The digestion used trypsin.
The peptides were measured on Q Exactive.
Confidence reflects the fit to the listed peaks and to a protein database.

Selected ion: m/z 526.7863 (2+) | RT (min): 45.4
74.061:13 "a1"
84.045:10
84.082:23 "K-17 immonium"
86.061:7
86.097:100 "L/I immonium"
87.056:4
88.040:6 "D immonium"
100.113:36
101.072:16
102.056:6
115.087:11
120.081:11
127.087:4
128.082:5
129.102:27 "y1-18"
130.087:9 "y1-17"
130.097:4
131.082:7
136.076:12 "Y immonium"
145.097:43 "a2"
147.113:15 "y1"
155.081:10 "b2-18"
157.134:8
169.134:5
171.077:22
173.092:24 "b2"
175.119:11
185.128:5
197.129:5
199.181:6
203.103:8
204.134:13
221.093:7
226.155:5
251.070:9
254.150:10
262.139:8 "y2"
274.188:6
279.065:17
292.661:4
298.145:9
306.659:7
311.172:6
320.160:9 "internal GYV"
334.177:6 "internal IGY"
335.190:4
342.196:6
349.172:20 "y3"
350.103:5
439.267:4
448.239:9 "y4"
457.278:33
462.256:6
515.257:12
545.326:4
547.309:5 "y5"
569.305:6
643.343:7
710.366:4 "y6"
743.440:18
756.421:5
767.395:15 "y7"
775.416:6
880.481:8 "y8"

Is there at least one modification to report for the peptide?
Modifications to report: none.

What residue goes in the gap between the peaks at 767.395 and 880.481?
The step is 113.086; leucine or isoleucine (L/I) has residue mass 113.084 and matches it.

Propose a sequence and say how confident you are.
TAIGYVVSDK
Chance of being right: 0.99
Not ruled out: none

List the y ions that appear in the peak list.
y1, y2, y3, y4, y5, y6, y7 and y8.

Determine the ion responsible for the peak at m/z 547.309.
Peak m/z 547.309 -> y5: the last 5 residues (VVSDK), charge 1+.

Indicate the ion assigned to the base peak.
m/z 86.097 = L/I immonium; the immonium ion of leucine or isoleucine.

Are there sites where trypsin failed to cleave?
No, none.